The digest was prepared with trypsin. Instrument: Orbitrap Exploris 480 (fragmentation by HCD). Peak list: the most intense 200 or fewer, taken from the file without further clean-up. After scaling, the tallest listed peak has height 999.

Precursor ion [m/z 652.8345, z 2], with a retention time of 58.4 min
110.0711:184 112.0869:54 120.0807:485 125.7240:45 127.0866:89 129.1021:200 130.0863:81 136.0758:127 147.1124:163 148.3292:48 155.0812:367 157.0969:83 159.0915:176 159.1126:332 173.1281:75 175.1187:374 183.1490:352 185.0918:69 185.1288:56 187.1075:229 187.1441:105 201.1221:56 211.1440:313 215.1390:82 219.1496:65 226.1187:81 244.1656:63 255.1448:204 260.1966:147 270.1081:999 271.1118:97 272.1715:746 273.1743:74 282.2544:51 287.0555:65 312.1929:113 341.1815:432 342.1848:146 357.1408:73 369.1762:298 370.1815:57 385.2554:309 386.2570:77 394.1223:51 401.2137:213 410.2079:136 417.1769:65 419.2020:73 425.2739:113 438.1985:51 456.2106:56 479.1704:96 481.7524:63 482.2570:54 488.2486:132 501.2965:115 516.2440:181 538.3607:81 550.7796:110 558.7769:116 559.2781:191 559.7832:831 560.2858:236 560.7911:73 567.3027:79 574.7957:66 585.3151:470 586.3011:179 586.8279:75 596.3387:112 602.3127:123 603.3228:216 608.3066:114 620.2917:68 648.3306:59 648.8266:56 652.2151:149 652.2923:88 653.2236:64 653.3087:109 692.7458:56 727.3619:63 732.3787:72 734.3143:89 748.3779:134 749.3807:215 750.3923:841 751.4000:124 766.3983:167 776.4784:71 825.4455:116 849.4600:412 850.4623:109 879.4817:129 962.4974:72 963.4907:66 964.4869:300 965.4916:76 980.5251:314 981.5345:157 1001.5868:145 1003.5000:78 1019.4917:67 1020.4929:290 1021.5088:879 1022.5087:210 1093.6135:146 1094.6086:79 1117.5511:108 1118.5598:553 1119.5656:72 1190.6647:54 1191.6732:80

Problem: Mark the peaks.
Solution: 175.1187 y1+ +R, 272.1715 y2+ +P, 385.2554 y3+ +I, 603.3228 y4+ +W(diox), 750.3923 y5+ +F, 849.4600 y6+ +V, 964.4869 y7+ +D, 1021.5088 y8+ +G, 1118.5598 y9+ +P, 559.7832 y9++, 187.1075 b2+ +VS, 341.1815 b4+ +PG, 456.2106 b5+ +D, 255.1448 y2-NH3+, 585.3151 y4-H2O+, 586.3011 y4-NH3+, 1003.5000 y8-H2O+, 550.7796 y9-H2O++, 438.1985 b5-H2O+, 159.1126 a2+, 127.0866 int PG-CO, 155.0812 int PG, 157.0969 int SP-CO, 183.1490 int IP-CO, 185.0918 int SP, 211.1440 int IP, 270.1081 int PGD, 357.1408 int SPGD, 369.1762 int PGDV, 516.2440 int PGDVF, 734.3143 int PGDVFW(diox), 112.0869 imm R-NH3, 120.0807 imm F, 159.0915 imm W, 271.1118 int PGD iso1, 273.1743 y2+ iso1, 342.1848 b4+ iso1, 370.1815 int PGDV iso1, 386.2570 y3+ iso1, 560.2858 y9++ iso1, 560.7911 y9++ iso2, 751.4000 y5+ iso1, 850.4623 y6+ iso1, 965.4916 y7+ iso1, 1022.5087 y8+ iso1, 1119.5656 y9+ iso1

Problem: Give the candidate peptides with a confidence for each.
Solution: VSPGDVFW(diox)IPR
Est. probability: 0.90

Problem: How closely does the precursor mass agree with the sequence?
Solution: From the calculated m/z, 652.8353, an error of -1.3 ppm follows.

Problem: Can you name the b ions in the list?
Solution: b2, b4 and b5.

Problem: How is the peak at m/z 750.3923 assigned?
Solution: Peak at m/z 750.3923, assigned y5+: the last 5 residues (FWIPR), charge 1+.